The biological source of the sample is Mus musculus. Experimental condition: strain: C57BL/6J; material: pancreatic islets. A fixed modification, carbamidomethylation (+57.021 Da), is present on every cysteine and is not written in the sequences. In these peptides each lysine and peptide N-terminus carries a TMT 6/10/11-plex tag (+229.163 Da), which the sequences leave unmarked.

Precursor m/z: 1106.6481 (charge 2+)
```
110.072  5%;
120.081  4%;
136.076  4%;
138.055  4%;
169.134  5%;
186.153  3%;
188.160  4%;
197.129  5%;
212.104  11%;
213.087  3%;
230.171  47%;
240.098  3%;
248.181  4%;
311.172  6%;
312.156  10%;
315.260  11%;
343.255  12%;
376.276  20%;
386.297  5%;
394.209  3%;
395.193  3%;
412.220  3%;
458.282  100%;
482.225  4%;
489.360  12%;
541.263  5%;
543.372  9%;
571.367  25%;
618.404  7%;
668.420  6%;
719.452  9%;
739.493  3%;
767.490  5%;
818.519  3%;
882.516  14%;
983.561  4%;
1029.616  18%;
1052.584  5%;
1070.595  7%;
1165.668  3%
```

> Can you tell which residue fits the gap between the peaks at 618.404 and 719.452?
Subtraction gives 101.048, which matches the residue mass of threonine (T) (101.048).

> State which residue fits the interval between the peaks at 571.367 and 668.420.
The match is proline (P): gap 97.053, residue mass 97.053.

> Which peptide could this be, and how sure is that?
- LDLPVN(+0.98)TSIPNVTEIK | 99%

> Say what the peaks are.
376.276 -> y1 | 489.360 -> y2 | 618.404 -> y3 | 719.452 -> y4 | 818.519 -> y5 | 1029.616 -> y7 | 343.255 -> b1 | 458.282 -> b2 | 571.367 -> b3 | 668.420 -> b4 | 767.490 -> b5 | 882.516 -> b6 | 983.561 -> b7 | 1070.595 -> b8 | 1052.584 -> b8-18 | 1165.668 -> b9-18 | 315.260 -> a1 | 543.372 -> a3 | 739.493 -> a5 | 169.134 -> int PV-28 | 197.129 -> int PV | 212.104 -> int PN | 311.172 -> int PNV | 312.156 -> int PVN(+0.98) | 412.220 -> int SIPN | 541.263 -> int PNVTE | 230.171 -> whole tag

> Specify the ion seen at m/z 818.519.
m/z 818.519 = y5; the last 5 residues (VTEIK), charge 1+.

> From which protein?
Integrin alpha-1 (Itga1, Q3V3R4), residues 95 to 110.

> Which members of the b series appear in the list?
b1, b2, b3, b4, b5, b6, b7 and b8.